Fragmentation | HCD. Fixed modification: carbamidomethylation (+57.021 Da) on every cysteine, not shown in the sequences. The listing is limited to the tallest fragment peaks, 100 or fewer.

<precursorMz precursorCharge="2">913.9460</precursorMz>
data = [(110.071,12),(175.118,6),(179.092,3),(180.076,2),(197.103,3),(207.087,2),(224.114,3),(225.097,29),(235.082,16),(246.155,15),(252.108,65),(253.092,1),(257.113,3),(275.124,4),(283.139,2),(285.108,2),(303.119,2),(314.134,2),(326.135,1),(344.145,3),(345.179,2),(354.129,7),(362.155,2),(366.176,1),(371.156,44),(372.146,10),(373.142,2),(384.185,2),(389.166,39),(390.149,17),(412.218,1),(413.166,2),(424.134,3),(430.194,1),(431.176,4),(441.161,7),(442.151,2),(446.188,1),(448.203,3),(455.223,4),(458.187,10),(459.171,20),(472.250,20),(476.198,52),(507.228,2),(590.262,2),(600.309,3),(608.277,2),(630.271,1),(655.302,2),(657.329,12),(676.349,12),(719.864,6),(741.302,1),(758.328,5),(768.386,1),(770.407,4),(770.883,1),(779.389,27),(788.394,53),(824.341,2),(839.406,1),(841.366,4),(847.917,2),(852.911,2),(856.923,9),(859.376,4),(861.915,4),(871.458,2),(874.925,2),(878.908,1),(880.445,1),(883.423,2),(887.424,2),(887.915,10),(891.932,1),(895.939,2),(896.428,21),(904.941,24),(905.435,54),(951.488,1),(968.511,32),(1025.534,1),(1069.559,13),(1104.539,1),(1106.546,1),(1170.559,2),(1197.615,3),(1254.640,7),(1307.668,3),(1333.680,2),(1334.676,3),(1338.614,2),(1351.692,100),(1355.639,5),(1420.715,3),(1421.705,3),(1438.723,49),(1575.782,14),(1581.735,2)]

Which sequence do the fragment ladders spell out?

In neutral form, the 2+ precursor at m/z 913.9460 has a mass of 1825.877 Da.

Series: y; read from: C-terminus; start: water plus a proton (19.018):
y1 175.118: +156.100 = R
y2 246.155: +71.037 = A
y4 472.250: +226.095 = a gap that could be E + P
y5 600.309: +128.059 = Q
y6 657.329: +57.020 = G
y7 770.407: +113.078 = L/I
y8 871.458: +101.051 = T
y9 968.511: +97.053 = P
y10 1069.559: +101.048 = T
y11 1197.615: +128.056 = Q
y12 1254.640: +57.025 = G
y13 1351.692: +97.052 = P
y14 1438.723: +87.031 = S
y15 1575.782: +137.059 = H
Mass difference, last y ion to MH+: 251.10 = a gap that could be H + N

b ladder (N-terminus first), start = proton (1.007):
b2 252.108: +251.101 = a gap that could be H + N
b3 389.166: +137.058 = H
b4 476.198: +87.032 = S
b6 630.271: +154.073 = a gap that could be G + P
b7 758.328: +128.057 = Q
b8 859.376: +101.048 = T
b(n) 1170.559: +311.183 = an unassigned stretch
b(n) 1355.639: +185.080 = a gap that could be A + N, or G + Q
b(n) 1581.735: +226.096 = a gap that could be E + P
Last b ion to whole peptide (MH+, less water): 227.14 = a gap that could be A + R, or L/I + N, or Q + V

So far the sequence reads <251.101>HSPGQTPTLGQ<226.096>AR, with masses in place of the unread parts. Leu and Ile weigh the same, so both are written L.

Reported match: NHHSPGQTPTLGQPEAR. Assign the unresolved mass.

251.101: NH, 251.102 by calculation
226.096: PE, 226.095 by calculation
Total: 1825.882 Da calculated, 1825.877 Da from the precursor.

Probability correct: 99%
Explained peaks: immonium H at 110.071 | y1 at 175.118 | internal HS-CO at 197.103 | internal HS-H2O at 207.087 | a2 at 224.114 | internal HS at 225.097 | b2-NH3 at 235.082 | y2 at 246.155 | b2 at 252.108 | internal HH at 275.124 | internal PGQ at 283.139 | internal HHS-H2O at 344.145 | internal HHS at 362.155 | b3-H2O at 371.156 | internal PGQT at 384.185 | b3 at 389.166 | b8 2+ at 430.194 | a4 at 448.203 | y4-NH3 at 455.223 | b4-H2O at 458.187 | b4-NH3 at 459.171 | y4 at 472.250 | b4 at 476.198 | y5 at 600.309 | b6 at 630.271 | y6 at 657.329 | y13 2+ at 676.349 | y14 2+ at 719.864 | b7-NH3 at 741.302 | b7 at 758.328 | y7 at 770.407 | y15-H2O 2+ at 779.389 | y15 2+ at 788.394 | b8-H2O at 841.366 | y16-H2O 2+ at 847.917 | y16 2+ at 856.923 | b8 at 859.376 | y8 at 871.458 | parent-H2O 2+ at 904.941 | parent-NH3 2+ at 905.435 | y9-NH3 at 951.488 | y9 at 968.511 | y10 at 1069.559 | b11 at 1170.559 | y11 at 1197.615 | y12 at 1254.640 | y13-H2O at 1333.680 | y13-NH3 at 1334.676 | b13-NH3 at 1338.614 | y13 at 1351.692 | b13 at 1355.639 | y14-H2O at 1420.715 | y14-NH3 at 1421.705 | y14 at 1438.723 | y15 at 1575.782 | b15 at 1581.735